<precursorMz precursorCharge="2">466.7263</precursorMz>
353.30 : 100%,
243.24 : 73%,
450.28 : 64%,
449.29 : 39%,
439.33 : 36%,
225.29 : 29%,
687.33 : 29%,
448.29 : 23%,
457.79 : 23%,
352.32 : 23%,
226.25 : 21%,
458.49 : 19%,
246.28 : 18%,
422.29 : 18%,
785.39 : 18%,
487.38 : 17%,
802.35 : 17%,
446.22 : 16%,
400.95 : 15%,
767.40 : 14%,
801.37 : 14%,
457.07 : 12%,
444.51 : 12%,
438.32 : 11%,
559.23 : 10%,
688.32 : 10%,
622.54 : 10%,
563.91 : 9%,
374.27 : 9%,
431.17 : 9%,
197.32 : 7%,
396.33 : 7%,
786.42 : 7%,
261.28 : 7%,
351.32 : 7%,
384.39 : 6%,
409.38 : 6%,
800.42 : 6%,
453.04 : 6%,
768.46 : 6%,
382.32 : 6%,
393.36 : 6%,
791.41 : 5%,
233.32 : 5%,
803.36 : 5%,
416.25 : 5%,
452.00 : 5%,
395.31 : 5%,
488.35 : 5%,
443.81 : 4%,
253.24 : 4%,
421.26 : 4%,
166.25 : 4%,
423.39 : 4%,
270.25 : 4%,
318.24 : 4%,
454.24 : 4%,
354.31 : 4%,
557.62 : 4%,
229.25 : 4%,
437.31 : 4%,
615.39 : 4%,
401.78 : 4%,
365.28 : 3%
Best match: N[+0.9840]AMQLQNL - 0.85
Modified residues: deamidation on N1; Chemical formula: C38H65N11O14S; Theoretical neutral mass: 931.4433 Da; Protein: CUGBP Elav-like family member 1 (CELF1, Q92879); Species: Homo sapiens; Observed mass: 931.438 Da
Peak labels: [(246.28, "y2"), (374.27, "y3"), (487.38, "y4"), (615.39, "y5"), (318.24, "b3"), (446.22, "b4"), (559.23, "b5"), (687.33, "b6"), (801.37, "b7"), (229.25, "y2-NH3"), (800.42, "y7-NH3"), (457.79, "precursor-H2O²⁺"), (488.35, "y4 isotope"), (688.32, "b6 isotope")]

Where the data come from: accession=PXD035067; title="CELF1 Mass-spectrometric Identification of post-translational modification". Sample from Homo sapiens. For digestion, chymotrypsin was used. Mass spectrometer: Orbitrap Fusion Lumos. Fragmentation method: CID. The fragment scans are low resolution (about ±0.5 m/z).